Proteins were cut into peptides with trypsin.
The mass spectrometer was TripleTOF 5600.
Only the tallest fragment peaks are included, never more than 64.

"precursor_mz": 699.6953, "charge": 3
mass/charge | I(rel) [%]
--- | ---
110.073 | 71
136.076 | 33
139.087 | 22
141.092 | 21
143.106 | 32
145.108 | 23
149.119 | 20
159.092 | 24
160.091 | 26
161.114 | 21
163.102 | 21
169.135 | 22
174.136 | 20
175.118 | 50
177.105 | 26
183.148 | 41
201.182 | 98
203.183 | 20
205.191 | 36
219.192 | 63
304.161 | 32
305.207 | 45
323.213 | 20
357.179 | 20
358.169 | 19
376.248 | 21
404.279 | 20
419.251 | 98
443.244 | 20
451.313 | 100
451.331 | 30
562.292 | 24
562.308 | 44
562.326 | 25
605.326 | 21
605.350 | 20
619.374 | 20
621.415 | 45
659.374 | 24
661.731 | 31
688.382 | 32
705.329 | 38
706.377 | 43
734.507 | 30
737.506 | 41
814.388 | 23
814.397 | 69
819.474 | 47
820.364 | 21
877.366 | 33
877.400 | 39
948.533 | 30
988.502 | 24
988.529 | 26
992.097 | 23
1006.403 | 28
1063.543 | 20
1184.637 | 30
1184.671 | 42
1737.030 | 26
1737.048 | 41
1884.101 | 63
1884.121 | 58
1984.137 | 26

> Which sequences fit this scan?
(+304.21)-AADHDVPVTLDEIIER (prob. 99%)

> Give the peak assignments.
110.07 -> Imm-H, 175.12 -> y1, 304.16 -> y2, 376.25 -> b1, 562.31 -> b3, 659.37 -> y5, 814.40 -> b5, 988.53 -> y8, 1184.64 -> y10

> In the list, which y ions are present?
y1, y2, y5, y8 and y10.

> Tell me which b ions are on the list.
b1, b3 and b5.